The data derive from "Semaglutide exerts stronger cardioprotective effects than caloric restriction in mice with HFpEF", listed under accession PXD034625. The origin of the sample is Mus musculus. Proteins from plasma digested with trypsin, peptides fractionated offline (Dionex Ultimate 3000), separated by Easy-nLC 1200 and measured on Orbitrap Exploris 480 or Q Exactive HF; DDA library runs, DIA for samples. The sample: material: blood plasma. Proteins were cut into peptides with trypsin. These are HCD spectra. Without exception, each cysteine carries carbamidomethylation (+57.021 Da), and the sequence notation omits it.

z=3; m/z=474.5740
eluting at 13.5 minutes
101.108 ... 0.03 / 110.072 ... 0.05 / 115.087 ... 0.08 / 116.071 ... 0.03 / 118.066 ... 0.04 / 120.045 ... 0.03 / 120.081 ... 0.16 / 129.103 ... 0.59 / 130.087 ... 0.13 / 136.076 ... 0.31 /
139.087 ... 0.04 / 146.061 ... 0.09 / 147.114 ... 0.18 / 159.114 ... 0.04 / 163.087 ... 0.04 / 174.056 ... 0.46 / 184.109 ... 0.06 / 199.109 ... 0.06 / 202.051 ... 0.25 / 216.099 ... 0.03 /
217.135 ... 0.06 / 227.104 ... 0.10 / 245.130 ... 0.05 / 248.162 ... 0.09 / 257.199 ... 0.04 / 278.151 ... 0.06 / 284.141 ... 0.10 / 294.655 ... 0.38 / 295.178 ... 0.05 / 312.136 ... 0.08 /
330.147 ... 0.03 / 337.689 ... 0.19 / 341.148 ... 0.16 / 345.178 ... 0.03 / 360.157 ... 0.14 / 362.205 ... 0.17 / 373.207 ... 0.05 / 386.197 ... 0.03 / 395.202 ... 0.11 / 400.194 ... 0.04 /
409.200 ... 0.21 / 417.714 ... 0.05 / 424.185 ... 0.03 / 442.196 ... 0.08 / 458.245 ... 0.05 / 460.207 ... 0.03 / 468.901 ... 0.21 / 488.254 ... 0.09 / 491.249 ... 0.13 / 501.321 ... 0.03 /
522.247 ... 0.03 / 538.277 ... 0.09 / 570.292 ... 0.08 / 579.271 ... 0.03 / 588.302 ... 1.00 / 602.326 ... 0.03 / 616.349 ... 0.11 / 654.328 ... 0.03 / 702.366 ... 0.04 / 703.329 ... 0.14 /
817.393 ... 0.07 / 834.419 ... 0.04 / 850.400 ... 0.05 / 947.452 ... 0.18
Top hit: W(diox)KKPFDPENTK
Confidence: high, 90%
Chemical formula: C65H96N16O20
Monoisotopic mass: 1420.6987 Da
Mass error: +1.0 ppm
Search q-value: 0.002
From protein: Alpha-1-antitrypsin 1-5 (Serpina1e, Q00898)
Ions assigned: 588.30 (y5), 129.10 (y1-H2O), 294.66 (y5^2), 409.20 (b6-NH3^2), 468.90 (prec-NH3^3), 947.45 (y8), 147.11 (y1), 362.21 (y3), 120.08 (immonium F), 341.15 (PEN internal), 360.16 (PFD internal), 703.33 (y6), 130.09 (y1-NH3), 491.25 (y4), 227.10 (PE internal), 248.16 (y2), 488.25 (KPFD internal), 538.28 (y9^2), 442.20 (PENT internal), 570.29 (y5-H2O), 817.39 (b6-NH3), 217.14 (PF-CO internal), 278.15 (b4-NH3^2), 199.11 (PE-CO internal), 458.25 (b3-NH3), 417.71 (b6^2), 850.40 (y7), 245.13 (PF internal), 257.20 (KK internal), 702.37 (b5-NH3), 834.42 (b6), 522.25 (b8-NH3^2), 501.32 (KKPF internal), 330.15 (b2-NH3), 216.10 (NT internal), 101.11 (immonium K), 579.27 (b9-NH3^2), 345.18 (y3-NH3), 116.07 (y2-NH3^2), 602.33 (y10^2)